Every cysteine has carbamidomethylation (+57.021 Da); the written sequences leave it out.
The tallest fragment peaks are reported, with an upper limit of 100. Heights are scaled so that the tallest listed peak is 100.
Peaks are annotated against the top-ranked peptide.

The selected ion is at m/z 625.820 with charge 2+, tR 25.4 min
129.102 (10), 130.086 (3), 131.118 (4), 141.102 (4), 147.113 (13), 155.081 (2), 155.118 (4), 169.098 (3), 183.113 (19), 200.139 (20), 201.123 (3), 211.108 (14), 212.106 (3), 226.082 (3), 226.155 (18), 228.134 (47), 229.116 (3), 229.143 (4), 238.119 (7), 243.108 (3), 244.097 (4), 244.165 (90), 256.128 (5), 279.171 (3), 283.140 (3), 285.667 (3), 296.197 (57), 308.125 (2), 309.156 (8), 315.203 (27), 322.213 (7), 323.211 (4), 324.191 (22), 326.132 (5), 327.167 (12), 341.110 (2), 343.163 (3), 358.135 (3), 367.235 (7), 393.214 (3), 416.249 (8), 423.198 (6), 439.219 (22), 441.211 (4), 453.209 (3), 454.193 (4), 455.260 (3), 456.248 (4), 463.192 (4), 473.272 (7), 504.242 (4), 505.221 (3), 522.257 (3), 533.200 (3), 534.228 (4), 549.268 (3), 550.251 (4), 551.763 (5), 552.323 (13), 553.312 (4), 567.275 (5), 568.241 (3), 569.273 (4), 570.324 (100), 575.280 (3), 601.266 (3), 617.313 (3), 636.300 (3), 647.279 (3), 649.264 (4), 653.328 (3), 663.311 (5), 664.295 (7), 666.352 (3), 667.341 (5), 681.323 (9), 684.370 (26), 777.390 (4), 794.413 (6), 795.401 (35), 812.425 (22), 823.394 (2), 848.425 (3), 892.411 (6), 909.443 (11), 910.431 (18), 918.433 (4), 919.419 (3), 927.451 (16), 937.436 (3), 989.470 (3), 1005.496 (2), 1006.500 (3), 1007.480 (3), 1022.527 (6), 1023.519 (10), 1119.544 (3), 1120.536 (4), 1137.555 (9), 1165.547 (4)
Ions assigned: nothing assigned
Likeliest peptide: not identified
Precursor neutral mass: 1249.625 Da

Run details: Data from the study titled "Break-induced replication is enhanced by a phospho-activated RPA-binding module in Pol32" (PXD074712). Species in the dataset: Escherichia coli and Saccharomyces cerevisiae. Recorded for this sample: material: recombinant Trx-Pol32 RBM (aa 248-264) fusion protein expressed in E. coli; treatment: in vitro kinase reaction with TAP-tagged Rim11. The peptides come from proteins digested with trypsin. Fragmentation by HCD; spectra measured on Orbitrap Exploris 480.